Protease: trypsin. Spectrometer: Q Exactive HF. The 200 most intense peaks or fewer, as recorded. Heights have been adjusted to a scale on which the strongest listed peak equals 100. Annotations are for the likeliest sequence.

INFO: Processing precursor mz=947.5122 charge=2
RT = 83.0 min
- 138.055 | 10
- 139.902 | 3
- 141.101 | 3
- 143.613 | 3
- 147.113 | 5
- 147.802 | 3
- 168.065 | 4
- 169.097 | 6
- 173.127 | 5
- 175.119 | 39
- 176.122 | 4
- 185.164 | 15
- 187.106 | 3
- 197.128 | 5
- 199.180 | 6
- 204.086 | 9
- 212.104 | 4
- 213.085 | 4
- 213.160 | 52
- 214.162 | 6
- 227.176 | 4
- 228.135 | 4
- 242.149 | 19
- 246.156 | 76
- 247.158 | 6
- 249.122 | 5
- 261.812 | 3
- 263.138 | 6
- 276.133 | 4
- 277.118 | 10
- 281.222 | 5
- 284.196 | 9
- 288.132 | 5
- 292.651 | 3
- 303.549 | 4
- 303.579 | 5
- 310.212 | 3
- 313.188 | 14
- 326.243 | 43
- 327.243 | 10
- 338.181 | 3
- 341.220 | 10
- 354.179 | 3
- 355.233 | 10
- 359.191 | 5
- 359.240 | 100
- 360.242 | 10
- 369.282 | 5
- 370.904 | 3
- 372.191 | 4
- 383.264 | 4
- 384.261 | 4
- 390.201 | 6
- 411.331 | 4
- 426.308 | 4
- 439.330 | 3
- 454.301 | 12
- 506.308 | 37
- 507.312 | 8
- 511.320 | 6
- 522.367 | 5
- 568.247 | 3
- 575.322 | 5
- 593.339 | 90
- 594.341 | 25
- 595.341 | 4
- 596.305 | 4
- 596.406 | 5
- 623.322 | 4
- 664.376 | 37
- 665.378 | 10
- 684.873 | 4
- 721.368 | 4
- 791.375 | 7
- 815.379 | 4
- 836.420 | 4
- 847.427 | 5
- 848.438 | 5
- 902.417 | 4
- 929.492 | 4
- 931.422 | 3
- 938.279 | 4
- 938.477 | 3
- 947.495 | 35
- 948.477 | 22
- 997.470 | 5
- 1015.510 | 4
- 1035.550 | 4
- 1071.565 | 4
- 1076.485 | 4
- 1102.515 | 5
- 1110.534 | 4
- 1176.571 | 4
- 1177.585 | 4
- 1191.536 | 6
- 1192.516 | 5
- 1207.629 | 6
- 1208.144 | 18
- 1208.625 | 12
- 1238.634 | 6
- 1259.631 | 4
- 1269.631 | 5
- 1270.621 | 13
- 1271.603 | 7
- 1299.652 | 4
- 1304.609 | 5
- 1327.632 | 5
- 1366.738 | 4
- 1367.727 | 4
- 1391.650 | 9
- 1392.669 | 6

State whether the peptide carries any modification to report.
Yes. Reportable: trioxidation on C13.

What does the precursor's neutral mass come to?
M = (m/z − 1.00728) × 2 = 1893.010 Da.

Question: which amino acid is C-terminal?
Arginine, i.e. R.

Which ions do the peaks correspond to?
175.119: y1+ +R | 246.156: y2+ +A | 359.240: y3+ +L | 506.308: y4+ +F | 593.339: y5+ +S | 664.376: y6+ +A | 815.379: y7+ +C[+47.9847] | 1102.515: y10+ +SIS | 1270.621: y12+ +PA | 1327.632: y13+ +G | 213.160: b2+ +IV | 326.243: b3+ +L | 439.330: b4+ +L | 575.322: y5-H2O+ | 997.470: y9-H2O+ | 185.164: a2+ | 411.331: a4+ | 141.101: int. PA-CO | 169.097: int. PA | 199.180: int. LL-CO | 227.176: int. LL | 242.149: int. LGA | 284.196: int. LLG | 355.233: int. LLGA | 359.191: int. ASIS | 383.264: int. VLLG | 176.122: y1+ M+1 | 214.162: b2+ M+1 | 247.158: y2+ M+1 | 360.242: y3+ M+1 | 507.312: y4+ M+1 | 594.341: y5+ M+1 | 595.341: y5+ M+2 | 665.378: y6+ M+1

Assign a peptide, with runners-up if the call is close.
IVLLGAGPASISC[+47.9847]ASFLAR (fairly confident)